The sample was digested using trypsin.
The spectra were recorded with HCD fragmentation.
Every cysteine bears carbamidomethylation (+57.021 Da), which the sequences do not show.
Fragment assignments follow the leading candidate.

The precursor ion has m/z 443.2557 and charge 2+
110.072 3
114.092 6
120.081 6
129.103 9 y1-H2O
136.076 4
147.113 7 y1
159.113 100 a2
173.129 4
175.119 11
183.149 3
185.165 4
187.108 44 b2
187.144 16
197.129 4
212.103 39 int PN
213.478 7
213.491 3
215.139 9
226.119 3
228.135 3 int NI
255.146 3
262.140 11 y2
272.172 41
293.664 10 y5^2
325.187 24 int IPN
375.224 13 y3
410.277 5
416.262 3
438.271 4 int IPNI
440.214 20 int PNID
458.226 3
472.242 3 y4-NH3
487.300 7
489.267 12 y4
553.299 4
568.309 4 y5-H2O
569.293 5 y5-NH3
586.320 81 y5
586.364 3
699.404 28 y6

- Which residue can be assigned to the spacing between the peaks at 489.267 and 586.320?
  The peaks are 97.053 apart, matching proline (P) with residue mass 97.053.

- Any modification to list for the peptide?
  No, none to report.

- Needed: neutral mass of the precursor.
  The neutral mass is 884.497 Da, from (m/z − 1.00728) × 2.

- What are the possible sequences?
  1) SVIPNIDK, confident

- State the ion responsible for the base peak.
  The signal at m/z 159.113 corresponds to a2, namely the first 2 residues (SV), charge 1+, minus CO.

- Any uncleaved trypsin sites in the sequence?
  None.

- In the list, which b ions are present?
  b2.